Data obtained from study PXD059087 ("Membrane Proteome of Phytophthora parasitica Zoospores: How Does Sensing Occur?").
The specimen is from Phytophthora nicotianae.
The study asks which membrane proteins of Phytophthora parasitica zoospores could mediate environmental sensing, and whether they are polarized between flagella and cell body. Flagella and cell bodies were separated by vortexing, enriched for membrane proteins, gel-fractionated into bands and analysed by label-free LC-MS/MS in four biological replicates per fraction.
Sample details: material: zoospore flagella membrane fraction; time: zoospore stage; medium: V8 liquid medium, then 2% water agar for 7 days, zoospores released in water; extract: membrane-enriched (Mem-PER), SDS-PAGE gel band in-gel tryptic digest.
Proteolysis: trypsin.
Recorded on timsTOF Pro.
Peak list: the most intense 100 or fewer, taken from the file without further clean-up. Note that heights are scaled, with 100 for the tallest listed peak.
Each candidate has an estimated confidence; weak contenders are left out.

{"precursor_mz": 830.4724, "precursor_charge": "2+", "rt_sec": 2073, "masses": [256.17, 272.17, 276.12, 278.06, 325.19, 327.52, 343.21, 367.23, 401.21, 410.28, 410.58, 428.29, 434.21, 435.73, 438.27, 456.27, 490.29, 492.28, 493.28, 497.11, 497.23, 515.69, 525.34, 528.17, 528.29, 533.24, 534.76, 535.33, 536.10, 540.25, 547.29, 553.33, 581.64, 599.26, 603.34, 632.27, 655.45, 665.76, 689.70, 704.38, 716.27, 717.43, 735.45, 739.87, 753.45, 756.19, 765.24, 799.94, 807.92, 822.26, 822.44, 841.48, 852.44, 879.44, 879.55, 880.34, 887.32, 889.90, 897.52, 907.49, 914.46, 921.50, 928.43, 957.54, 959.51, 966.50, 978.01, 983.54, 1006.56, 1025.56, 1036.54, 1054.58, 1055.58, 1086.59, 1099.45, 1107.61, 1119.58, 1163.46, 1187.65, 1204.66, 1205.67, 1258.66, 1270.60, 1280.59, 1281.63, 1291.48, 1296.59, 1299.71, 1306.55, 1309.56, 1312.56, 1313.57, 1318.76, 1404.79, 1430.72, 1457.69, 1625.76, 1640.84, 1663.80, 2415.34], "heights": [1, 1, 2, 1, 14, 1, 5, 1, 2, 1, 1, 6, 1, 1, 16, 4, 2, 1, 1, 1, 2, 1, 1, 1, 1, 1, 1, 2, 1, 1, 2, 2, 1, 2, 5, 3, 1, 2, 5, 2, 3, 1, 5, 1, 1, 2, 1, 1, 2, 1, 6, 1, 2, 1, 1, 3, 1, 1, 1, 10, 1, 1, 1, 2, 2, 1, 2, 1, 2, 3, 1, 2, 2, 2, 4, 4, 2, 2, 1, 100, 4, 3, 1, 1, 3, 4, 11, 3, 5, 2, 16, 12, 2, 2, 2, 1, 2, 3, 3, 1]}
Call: AIASIPTVGFNVETIK (99%)
Precursor error: +3.6 ppm
Bond coverage: 9 of 15
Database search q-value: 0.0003
Measured neutral mass: 1658.930 Da
Order taken from the database: A1-A3, G9-F10, N11-V12, T14-K16
Ions assigned:
| m/z | ion |
|---|---|
| 490.29 | y4 |
| 907.49 | y8 |
| 1006.56 | y9 |
| 1107.61 | y10 |
| 1204.66 | y11 |
| 1404.79 | y13 |
| 256.17 | b3 |
| 343.21 | b4 |
| 456.27 | b5 |
| 553.33 | b6 |
| 753.45 | b8 |
| 957.54 | b10 |
| 1299.71 | b13 |
| 1187.65 | y11-NH3 |
| 325.19 | b4-H2O |
| 438.27 | b5-H2O |
| 535.33 | b6-H2O |
| 735.45 | b8-H2O |
| 1054.58 | b11-NH3 |
| 428.29 | a5 |
| 525.34 | a6 |
| 1055.58 | b11-NH3 isotope |
| 1205.67 | y11 isotope |